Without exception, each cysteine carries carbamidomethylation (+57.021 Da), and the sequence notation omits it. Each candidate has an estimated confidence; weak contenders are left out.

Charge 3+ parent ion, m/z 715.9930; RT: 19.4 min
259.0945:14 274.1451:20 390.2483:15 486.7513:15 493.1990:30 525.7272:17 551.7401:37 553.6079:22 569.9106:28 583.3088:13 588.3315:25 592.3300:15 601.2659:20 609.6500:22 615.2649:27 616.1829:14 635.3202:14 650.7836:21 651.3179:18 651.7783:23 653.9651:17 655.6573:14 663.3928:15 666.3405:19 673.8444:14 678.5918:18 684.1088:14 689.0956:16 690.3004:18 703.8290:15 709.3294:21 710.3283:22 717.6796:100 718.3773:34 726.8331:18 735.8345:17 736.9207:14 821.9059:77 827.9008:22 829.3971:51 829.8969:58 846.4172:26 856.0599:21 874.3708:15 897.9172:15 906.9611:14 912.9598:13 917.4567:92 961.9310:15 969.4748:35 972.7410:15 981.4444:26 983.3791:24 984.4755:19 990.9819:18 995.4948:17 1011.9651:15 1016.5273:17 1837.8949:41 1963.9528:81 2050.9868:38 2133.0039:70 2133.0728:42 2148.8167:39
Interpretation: SVSSDSLDPAFVAEEQEIAK, carrying an aluminium ion in place of three protons (+23.958 Da) at an undetermined site, probability 40%; else something unlisted, probability 60%
Measured neutral mass: 2144.957 Da
Matched peaks:
m/z 274.1451: b3
m/z 588.3315: y5
m/z 653.9651: y18(3+)
m/z 666.3405: y12(2+)
m/z 710.3283: precursor-NH3(3+)
m/z 726.8331: y13-H2O(2+)
m/z 735.8345: y13(2+)
m/z 829.3971: y7-NH3
m/z 846.4172: y7
m/z 917.4567: y8
m/z 983.3791: b10
m/z 1016.5273: y9

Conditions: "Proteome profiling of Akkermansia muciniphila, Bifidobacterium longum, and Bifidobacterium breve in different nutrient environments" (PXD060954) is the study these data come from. The sample was sourced from Akkermansia muciniphila ATCC BAA-835. Conditions of this sample: strain: ATCC BAA-835; treatment: monoculture; medium: BHI base medium; material: cell pellet; time: 24 h. Protein cleavage by trypsin. The instrument in this experiment was timsTOF Pro.